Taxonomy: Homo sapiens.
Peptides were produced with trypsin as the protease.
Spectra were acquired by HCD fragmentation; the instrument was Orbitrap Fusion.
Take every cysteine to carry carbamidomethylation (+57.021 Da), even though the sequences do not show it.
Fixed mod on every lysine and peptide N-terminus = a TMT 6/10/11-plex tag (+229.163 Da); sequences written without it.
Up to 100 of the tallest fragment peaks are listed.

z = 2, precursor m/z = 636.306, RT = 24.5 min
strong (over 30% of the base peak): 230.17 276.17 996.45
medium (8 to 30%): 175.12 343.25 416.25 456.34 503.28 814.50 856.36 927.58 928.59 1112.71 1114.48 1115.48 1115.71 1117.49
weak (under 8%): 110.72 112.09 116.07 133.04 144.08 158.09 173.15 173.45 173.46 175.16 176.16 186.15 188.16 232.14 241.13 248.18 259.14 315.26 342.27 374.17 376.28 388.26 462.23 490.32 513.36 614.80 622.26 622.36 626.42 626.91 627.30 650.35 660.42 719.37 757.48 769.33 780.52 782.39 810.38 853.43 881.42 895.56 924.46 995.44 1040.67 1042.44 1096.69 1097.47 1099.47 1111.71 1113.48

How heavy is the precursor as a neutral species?
Take the m/z, subtract 1.00728, multiply what remains by 2, and you get 1270.597 Da.

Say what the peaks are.
- 112.09: immonium R-17
- 133.04: immonium C(cam)
- 158.09: y1-17
- 175.12: y1
- 230.17: tag ion
- 259.14: y2-17
- 276.17: y2
- 374.17: y3-17
- 388.26: a1
- 416.25: b1
- 462.23: y4
- 503.28: b2
- 622.26: y5
- 622.36: a3
- 627.30: prec-18^2
- 650.35: b3
- 769.33: y6
- 782.39: a4
- 810.38: b4
- 853.43: a5
- 856.36: y7
- 881.42: b5
- 996.45: b6

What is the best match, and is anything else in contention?
WSFCADTR [very strong, 99%]
Likely also present: ILGPGLNK, 2+, precursor 635.42. Ions: y1 376.28, b2 456.34, y2 490.32, b3 513.36, y4 660.42, y5 757.48, b6 780.52, y6 814.50, y7 927.58